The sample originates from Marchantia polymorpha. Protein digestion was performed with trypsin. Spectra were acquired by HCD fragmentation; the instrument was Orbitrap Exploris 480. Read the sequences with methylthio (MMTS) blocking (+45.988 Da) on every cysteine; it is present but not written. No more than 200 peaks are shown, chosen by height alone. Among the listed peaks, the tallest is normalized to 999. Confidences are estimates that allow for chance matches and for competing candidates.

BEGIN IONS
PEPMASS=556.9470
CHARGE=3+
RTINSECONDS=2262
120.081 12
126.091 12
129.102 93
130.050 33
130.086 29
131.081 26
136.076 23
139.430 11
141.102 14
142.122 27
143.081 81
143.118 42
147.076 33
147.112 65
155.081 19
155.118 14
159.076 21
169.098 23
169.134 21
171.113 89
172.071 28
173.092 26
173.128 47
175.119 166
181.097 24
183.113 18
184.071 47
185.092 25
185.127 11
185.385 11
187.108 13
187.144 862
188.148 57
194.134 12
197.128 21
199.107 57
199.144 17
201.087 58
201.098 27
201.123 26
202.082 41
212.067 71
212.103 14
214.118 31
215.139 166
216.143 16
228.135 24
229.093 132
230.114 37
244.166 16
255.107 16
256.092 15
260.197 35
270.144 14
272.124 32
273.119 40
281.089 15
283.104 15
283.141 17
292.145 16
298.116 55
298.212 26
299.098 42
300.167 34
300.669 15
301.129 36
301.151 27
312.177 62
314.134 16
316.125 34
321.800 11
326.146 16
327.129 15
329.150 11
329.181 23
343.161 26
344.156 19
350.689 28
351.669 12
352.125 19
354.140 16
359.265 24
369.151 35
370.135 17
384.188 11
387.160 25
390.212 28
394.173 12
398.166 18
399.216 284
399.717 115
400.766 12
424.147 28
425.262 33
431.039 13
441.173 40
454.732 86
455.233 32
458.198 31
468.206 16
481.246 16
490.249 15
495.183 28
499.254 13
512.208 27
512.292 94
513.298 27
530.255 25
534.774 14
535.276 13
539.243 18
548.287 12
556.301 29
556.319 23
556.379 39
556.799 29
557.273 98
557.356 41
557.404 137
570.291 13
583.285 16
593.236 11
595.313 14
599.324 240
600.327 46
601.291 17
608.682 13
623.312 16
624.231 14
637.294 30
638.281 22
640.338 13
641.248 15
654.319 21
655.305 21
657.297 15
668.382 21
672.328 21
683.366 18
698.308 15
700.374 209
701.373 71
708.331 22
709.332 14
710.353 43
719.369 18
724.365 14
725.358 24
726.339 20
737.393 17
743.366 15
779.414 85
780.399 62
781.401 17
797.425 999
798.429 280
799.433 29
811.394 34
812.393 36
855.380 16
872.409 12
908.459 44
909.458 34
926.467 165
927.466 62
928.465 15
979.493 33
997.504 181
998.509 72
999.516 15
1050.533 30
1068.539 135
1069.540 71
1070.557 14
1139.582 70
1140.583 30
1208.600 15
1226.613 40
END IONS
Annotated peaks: 175.119: y(1), 312.177: y(2), 425.262: y(3), 512.292: y(4), 599.324: y(5), 300.167: y(5)(2+), 700.374: y(6), 350.689: y(6)(2+), 797.425: y(7), 399.216: y(7)(2+), 926.467: y(8), 997.504: y(9), 499.254: y(9)(2+), 1068.539: y(10), 534.774: y(10)(2+), 1139.582: y(11), 570.291: y(11)(2+), 1226.613: y(12), 215.139: b(2), 329.181: b(3), 530.255: b(5), 601.291: b(6), 672.328: b(7), 743.366: b(8), 872.409: b(9), 779.414: y(7)-H2O, 780.399: y(7)-NH3, 390.212: y(7)-H2O(2+), 908.459: y(8)-H2O, 454.732: y(8)-H2O(2+), 979.493: y(9)-H2O, 490.249: y(9)-H2O(2+), 1050.533: y(10)-H2O, 1208.600: y(12)-H2O, 197.128: b(2)-H2O, 583.285: b(6)-H2O, 654.319: b(7)-H2O, 655.305: b(7)-NH3, 725.358: b(8)-H2O, 726.339: b(8)-NH3, 855.380: b(9)-NH3, 187.144: a(2), 131.081: internal-SA-CO, 143.081: internal-AA, 159.076: internal-SA, 171.113: internal-PT-CO, 173.092: internal-AE-CO, 173.128: internal-SL-CO, 181.097: internal-PT-H2O, 183.113: internal-SL-H2O, 184.071: internal-NS-H2O, 199.107: internal-PT, 201.087: internal-AE, 201.098: internal-NN-CO, 201.123: internal-SL, 202.082: internal-NS, 212.103: internal-SAA-H2O, 214.118: internal-AAA, 228.135: internal-LN, 229.093: internal-NN, 230.114: internal-SAA, 255.107: internal-NSA-H2O, 272.124: internal-AAE, 273.119: internal-NSA, 298.116: internal-NNS-H2O, 301.151: internal-SAAA, 316.125: internal-NNS, 343.161: internal-AAAE, 344.156: internal-NSAA, 387.160: internal-NNSA, 623.312: internal-PTSSLH, 188.148: a(2)+i, 216.143: b(2)+i, 300.669: y(5)(2+)+i, 399.717: y(7)(2+)+i, 455.233: y(8)-H2O(2+)+i, 513.298: y(4)+i, 535.276: y(10)(2+)+i, 600.327: y(5)+i, 701.373: y(6)+i, 781.401: y(7)-NH3+i, 798.429: y(7)+i, 799.433: y(7)+2i, 909.458: y(8)-H2O+i, 927.466: y(8)+i, 928.465: y(8)+2i, 998.509: y(9)+i, 999.516: y(9)+2i, 1069.540: y(10)+i, 1140.583: y(11)+i
Match: TLNNSAAAEPTSSLHR
Estimated probability: 99%
Other candidates: none
Modifications: none
Chemical formula: C68H113N23O26
Precursor mass error: -2.1 ppm
Backbone bonds with an ion: 14 of 15
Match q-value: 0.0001